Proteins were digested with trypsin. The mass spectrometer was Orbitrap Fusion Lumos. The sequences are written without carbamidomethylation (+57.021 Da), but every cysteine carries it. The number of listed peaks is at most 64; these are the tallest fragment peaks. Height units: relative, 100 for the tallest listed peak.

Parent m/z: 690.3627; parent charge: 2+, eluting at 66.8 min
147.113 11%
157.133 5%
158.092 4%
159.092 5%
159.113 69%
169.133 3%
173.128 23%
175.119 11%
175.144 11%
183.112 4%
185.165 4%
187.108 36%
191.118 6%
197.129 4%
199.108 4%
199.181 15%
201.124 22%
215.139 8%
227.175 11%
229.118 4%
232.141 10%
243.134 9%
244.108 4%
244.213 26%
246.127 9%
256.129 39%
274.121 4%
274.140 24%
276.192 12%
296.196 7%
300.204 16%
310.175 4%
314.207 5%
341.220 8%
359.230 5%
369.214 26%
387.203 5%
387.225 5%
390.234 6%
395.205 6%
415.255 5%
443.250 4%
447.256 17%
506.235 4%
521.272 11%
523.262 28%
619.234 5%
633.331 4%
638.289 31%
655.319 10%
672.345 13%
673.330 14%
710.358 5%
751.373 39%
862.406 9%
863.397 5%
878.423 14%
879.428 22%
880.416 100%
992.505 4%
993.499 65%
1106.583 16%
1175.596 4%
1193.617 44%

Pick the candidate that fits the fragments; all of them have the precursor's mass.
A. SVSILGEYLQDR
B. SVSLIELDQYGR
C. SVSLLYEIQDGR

B, sequence SVSLIELDQYGR.

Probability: 99%
Peaks accounted for: 175.119 is y1+ | 232.141 is y2+ | 395.205 is y3+ | 523.262 is y4+ | 638.289 is y5+ | 751.373 is y6+ | 880.416 is y7+ | 993.499 is y8+ | 1106.583 is y9+ | 1193.617 is y10+ | 187.108 is b2+ | 274.140 is b3+ | 387.225 is b4+ | 158.092 is y1-NH3+ | 506.235 is y4-NH3+ | 862.406 is y7-H2O+ | 863.397 is y7-NH3+ | 1175.596 is y10-H2O+ | 256.129 is b3-H2O+ | 369.214 is b4-H2O+ | 159.113 is a2+ | 359.230 is a4+ | 173.128 is int(SL-CO) | 183.112 is int(SL-H2O) | 199.181 is int(LI-CO) | 201.124 is int(SL) | 215.139 is int(IE-CO) | 227.175 is int(LI) | 229.118 is int(LD) | 243.134 is int(IE) | 296.196 is int(SLI-H2O) | 314.207 is int(SLI) | 443.250 is int(SLIE)